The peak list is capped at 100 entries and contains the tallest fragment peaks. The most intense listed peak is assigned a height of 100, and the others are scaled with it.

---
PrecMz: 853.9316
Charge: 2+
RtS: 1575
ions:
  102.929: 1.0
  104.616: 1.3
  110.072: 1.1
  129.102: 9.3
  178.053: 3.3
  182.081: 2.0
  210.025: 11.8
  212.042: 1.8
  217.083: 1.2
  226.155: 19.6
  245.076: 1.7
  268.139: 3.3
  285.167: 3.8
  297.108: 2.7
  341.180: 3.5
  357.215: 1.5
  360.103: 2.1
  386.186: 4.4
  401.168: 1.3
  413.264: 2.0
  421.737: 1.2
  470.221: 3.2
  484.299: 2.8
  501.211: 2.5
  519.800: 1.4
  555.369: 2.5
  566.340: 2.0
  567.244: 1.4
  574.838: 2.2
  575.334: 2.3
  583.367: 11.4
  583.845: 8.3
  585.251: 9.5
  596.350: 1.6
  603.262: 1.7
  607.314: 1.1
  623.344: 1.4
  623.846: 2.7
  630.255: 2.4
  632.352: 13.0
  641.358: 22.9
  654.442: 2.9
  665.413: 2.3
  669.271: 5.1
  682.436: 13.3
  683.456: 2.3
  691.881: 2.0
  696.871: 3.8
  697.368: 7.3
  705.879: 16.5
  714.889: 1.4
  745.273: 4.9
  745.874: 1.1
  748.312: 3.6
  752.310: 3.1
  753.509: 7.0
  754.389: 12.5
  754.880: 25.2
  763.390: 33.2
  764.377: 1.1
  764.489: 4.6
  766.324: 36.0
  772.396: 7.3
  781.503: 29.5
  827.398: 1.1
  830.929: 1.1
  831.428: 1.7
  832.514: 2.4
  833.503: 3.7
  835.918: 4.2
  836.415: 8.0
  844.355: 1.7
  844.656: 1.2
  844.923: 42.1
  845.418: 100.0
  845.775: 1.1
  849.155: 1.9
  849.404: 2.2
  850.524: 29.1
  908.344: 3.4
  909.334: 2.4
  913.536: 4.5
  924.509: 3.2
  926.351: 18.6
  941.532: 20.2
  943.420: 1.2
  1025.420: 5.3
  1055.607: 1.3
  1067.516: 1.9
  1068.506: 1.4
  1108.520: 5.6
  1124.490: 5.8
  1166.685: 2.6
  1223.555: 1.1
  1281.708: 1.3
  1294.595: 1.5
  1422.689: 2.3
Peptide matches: {"QRKAVVVC[+57.0215]PKDEDY": "almost certain, 99%"}
Mods: carbamidomethylation on C8; Elemental formula: C73H119N21O24S; Matched intensity: 79%; Bonds covered: 12 of 13; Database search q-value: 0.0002; Organism: Homo sapiens; Precursor neutral mass: 1705.849 Da; Residues the ladder does not order: Q1-R2
What each peak is: y1 182.081; internal-DE-28 217.083; internal-PK 226.155; internal-DE 245.076; b2-17 268.139; b2 285.167; y2 297.108; internal-PKD 341.180; internal-DED 360.103; internal-C[+57.0215]PK 386.186; b3 413.264; internal-PKDE 470.221; b4 484.299; internal-C[+57.0215]PKD 501.211; b9^2+ 519.800; a5 555.369; b5-17 566.340; b10-18^2+ 574.838; b10-17^2+ 575.334; b5 583.367; b10^2+ 583.845; internal-PKDED 585.251; b11-18^2+ 632.352; b11^2+ 641.358; a6 654.442; b6-17 665.413; y5 669.271; b6 682.436; b12-18^2+ 696.871; b12-17^2+ 697.368; b12^2+ 705.879; y6-18 748.312; a7 753.509; b13-18^2+ 754.389; b13-17^2+ 754.880; b13^2+ 763.390; y6 766.324; b7 781.503; prec-18^2+ 844.923; prec-17^2+ 845.418; y7-18 908.344; y7-17 909.334; a8 913.536; b8-17 924.509; y7 926.351; b8 941.532; y8 1025.420; y9 1124.490; b10 1166.685; y10 1223.555; b11 1281.708; y11 1294.595; y12 1422.689

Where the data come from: Sample source (organism): Homo sapiens. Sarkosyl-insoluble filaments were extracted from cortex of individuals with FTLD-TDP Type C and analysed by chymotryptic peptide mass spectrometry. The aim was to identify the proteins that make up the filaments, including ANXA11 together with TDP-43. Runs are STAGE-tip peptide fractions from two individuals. Recorded for this sample: material: prefrontal cortex, sarkosyl-insoluble filament extract; clinical group: FTLD-TDP type C; extract: sarkosyl-insoluble, chymotrypsin digest; fraction: 1. Protease: chymotrypsin. Acquisition details: instrument Q Exactive Plus, fragmentation HCD.